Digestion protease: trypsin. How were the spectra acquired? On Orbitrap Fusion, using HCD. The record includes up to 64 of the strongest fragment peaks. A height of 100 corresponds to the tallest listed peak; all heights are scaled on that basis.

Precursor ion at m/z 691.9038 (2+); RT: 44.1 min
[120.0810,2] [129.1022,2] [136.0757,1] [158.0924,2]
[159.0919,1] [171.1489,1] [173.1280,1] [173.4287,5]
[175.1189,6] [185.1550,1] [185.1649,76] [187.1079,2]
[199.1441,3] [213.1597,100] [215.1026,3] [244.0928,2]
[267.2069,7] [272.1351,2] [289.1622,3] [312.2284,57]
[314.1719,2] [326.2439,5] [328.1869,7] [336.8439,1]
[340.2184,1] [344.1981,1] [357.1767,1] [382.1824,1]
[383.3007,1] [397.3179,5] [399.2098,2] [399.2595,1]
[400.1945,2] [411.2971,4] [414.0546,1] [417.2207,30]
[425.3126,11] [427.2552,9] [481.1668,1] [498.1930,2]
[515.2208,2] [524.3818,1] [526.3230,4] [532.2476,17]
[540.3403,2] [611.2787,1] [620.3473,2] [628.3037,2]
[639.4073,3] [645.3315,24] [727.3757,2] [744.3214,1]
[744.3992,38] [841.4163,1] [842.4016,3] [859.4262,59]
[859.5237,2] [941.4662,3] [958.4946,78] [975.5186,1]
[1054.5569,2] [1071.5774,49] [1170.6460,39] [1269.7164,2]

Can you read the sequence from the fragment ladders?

Neutral mass 1381.793 Da (precursor m/z 691.9038, 2+).

y ladder (C-terminus first), start = water + proton (19.018):
y1 175.1189: +156.1011 = R
y2 289.1622: +114.0433 = N
y3 417.2207: +128.0585 = Q
y4 532.2476: +115.0269 = D
y5 645.3315: +113.0839 = L/I
y6 744.3992: +99.0677 = V
y7 859.4262: +115.0270 = D
y8 958.4946: +99.0684 = V
y9 1071.5774: +113.0828 = L/I
y10 1170.6460: +99.0686 = V
y11 1269.7164: +99.0704 = V
Interval from the last y ion to the full peptide (MH+): 113.08 = L/I

We read the b series from the N-terminus, starting from a proton (1.007):
b2 213.1597: +212.1524 = a gap that fits L/I + V (order open)
b3 312.2284: +99.0687 = V
b4 425.3126: +113.0842 = L/I
b5 524.3818: +99.0692 = V
b6 639.4073: +115.0255 = D

The matched peptide is LVVIVDVLDQNR, calculated mass 1381.793 Da. Caveat: nothing in these steps tells L from I.

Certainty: 99%
Fragment annotation: 158.09 y1-NH3; 171.15 int VV-CO; 175.12 y1; 185.16 a2; 187.11 int VD-CO; 199.14 int VV; 213.16 b2; 215.10 int VD; 244.09 int DQ; 272.14 y2-NH3; 289.16 y2; 312.23 b3; 314.17 int VDV; 328.19 int IVD; 357.18 int LDQ; 397.32 a4; 399.21 y3-H2O; 400.19 y3-NH3; 411.30 int VVIV; 417.22 y3; 425.31 b4; 427.26 int VIVD; 515.22 y4-NH3; 524.38 b5; 532.25 y4; 628.30 y5-NH3; 639.41 b6; 645.33 y5; 727.38 y6-NH3; 744.40 y6; 841.42 y7-H2O; 842.40 y7-NH3; 859.43 y7; 941.47 y8-NH3; 958.49 y8; 1054.56 y9-NH3; 1071.58 y9; 1170.65 y10; 1269.72 y11